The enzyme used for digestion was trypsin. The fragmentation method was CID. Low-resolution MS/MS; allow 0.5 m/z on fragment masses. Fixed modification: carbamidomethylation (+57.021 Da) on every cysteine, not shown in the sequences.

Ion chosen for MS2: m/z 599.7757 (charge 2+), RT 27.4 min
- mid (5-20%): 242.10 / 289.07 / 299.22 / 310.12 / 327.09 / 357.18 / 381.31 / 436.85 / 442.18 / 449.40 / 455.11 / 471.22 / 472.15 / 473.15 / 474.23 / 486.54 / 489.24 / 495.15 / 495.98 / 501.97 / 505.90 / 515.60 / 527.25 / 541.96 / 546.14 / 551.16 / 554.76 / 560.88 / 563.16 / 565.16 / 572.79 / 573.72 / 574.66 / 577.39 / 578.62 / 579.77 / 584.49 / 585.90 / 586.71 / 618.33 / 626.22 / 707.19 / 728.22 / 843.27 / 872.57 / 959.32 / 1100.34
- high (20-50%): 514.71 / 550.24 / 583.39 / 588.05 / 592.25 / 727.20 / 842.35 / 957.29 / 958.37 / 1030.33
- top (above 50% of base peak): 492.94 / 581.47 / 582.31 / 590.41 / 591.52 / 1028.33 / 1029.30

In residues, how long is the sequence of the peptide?
Residue count: 11.

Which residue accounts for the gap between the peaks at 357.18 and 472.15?
Measured gap 114.97 versus residue mass 115.03: a match to aspartate (D).

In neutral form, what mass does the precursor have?
1197.537 Da, which is the difference m/z − 1.00728 multiplied by 2.

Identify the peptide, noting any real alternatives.
* VAADDTMNAYK (99%)

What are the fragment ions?
242.10 (b3+) | 310.12 (y2+) | 357.18 (b4+) | 472.15 (b5+) | 495.15 (y4+) | 514.71 (y9++) | 550.24 (y10++) | 590.41 (p-H2O++) | 591.52 (p-NH3++) | 626.22 (y5+) | 727.20 (y6+) | 728.22 (y6+ isotope) | 842.35 (y7+) | 843.27 (y7+ isotope) | 957.29 (y8+) | 958.37 (y8+ isotope) | 1028.33 (y9+) | 1029.30 (y9+ isotope)